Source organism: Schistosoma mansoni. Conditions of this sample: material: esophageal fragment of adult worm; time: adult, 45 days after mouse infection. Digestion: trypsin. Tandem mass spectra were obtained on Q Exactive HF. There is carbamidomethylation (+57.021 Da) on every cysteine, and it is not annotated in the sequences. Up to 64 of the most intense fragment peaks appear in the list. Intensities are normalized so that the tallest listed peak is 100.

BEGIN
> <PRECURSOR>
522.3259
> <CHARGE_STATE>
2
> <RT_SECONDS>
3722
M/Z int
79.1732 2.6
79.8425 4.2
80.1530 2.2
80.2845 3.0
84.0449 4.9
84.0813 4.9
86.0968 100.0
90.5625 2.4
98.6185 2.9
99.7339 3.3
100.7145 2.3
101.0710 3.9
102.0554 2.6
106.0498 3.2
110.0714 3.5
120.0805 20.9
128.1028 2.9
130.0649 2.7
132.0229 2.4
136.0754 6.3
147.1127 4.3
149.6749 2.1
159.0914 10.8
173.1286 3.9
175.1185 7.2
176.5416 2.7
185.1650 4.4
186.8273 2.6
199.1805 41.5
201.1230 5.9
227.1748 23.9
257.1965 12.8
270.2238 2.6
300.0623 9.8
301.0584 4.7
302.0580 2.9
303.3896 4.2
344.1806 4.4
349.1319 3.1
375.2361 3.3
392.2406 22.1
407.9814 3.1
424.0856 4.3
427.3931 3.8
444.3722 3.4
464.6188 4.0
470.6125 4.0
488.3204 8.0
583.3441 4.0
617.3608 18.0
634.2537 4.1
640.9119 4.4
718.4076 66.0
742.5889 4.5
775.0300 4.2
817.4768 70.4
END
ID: LLVTEILSR - 0.99
Modifications: none
Molecular formula: C47H86N12O14
Explained intensity: 64%
Bonds covered: 6 of 8
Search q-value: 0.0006
Order not fixed by the main ion series: L7-S8
Peak labels: y1 at 175.1185; y3 at 375.2361; y4 at 488.3204; y5 at 617.3608; y6 at 718.4076; y7 at 817.4768; b2 at 227.1748; a2 at 199.1805; internal VT-CO at 173.1286; internal VT at 201.1230; internal TEI at 344.1806; E-H2O immonium at 84.0449; L/I immonium at 86.0968; E immonium at 102.0554